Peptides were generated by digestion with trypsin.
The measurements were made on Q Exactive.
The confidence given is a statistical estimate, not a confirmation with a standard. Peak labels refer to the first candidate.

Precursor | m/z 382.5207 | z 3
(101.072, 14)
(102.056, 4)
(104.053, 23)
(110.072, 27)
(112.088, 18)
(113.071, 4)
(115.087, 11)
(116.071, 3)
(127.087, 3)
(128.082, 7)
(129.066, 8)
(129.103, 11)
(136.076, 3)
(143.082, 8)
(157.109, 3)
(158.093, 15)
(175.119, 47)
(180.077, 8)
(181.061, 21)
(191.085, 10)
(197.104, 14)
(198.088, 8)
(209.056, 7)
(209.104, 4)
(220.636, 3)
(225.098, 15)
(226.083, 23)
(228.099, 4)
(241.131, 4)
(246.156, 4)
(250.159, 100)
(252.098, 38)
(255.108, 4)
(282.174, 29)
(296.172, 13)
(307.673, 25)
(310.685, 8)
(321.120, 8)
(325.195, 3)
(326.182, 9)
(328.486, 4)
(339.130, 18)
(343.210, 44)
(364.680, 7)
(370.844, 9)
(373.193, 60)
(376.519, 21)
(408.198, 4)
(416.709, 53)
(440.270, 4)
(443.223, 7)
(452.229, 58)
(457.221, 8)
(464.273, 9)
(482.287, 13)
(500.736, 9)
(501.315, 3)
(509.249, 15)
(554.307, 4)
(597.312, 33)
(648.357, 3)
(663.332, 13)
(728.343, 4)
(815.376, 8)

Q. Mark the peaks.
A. 101.072 (a1) | 104.053 (M immonium) | 112.088 (R-NH3 immonium) | 157.109 (y1-H2O) | 158.093 (y1-NH3) | 175.119 (y1) | 225.098 (b2-H2O) | 226.083 (b2-NH3) | 246.156 (y2) | 250.159 (y4²⁺) | 307.673 (y5²⁺) | 326.182 (y3-NH3) | 343.210 (y3) | 364.680 (y6-NH3²⁺) | 373.193 (y6²⁺) | 376.519 (parent-H2O³⁺) | 408.198 (y7-NH3²⁺) | 416.709 (y7²⁺) | 443.223 (y8-H2O²⁺) | 452.229 (y8²⁺) | 482.287 (y4-NH3) | 500.736 (y9-NH3²⁺) | 509.249 (y9²⁺) | 597.312 (y5-NH3)

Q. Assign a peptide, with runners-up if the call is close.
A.
* QNASMDRPAR | almost certain

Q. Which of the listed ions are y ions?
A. y1, y2, y3, y4, y5, y6, y7, y8 and y9.

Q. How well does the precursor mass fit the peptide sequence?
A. From the calculated m/z, 382.5209, an error of -0.4 ppm follows.

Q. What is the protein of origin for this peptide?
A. Protein arg-6, mitochondrial (arg-6, P54898), residues 545 to 554.